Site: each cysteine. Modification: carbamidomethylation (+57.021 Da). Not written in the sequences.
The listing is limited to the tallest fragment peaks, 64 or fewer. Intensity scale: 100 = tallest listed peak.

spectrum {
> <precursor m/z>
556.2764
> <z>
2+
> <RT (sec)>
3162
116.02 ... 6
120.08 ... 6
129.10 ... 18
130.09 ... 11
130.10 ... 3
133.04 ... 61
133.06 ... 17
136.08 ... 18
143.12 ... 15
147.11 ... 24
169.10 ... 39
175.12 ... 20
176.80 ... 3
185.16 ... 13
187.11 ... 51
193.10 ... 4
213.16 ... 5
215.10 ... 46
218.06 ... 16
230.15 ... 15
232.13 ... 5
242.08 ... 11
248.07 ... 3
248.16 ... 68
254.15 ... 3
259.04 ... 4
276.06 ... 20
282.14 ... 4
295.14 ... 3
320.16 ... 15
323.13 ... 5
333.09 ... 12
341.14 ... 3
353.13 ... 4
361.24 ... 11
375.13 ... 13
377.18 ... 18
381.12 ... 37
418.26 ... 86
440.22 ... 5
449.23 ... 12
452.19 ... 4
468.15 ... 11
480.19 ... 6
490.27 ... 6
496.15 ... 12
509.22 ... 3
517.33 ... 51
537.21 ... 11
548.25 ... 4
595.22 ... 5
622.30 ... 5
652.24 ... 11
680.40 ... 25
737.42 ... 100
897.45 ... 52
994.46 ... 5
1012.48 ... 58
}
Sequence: VDCGYVGITK, 99%
Formula: C48H78N12O16S | Precursor mass error: +0.3 ppm | Intensity explained: 79% | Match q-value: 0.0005
Identified fragments:
- 147.11: y_1
- 248.16: y_2
- 361.24: y_3
- 418.26: y_4
- 517.33: y_5
- 680.40: y_6
- 737.42: y_7
- 897.45: y_8
- 449.23: y_8 2+
- 1012.48: y_9
- 215.10: b_2
- 375.13: b_3
- 595.22: b_5
- 129.10: y_1-H2O
- 130.09: y_1-NH3
- 230.15: y_2-H2O
- 440.22: y_8-H2O 2+
- 994.46: y_9-H2O
- 187.11: a_2
- 218.06: CG internal
- 248.07: DC-CO internal
- 276.06: DC internal
- 320.16: GYV internal
- 333.09: DCG internal
- 377.18: GYVG internal
- 381.12: CGY internal
- 480.19: CGYV internal
- 496.15: DCGY internal
- 133.04: Imm-C(cam)
- 136.08: Imm-Y

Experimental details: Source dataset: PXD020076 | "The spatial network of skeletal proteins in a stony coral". The material is from Stylophora pistillata. Conditions of this sample: material: skeleton (cleaned skeletal powder); treatment: BS3 cross-linking; extract: EDTA-soluble skeletal organic matrix. The protease here was trypsin. Run on Q Exactive HF.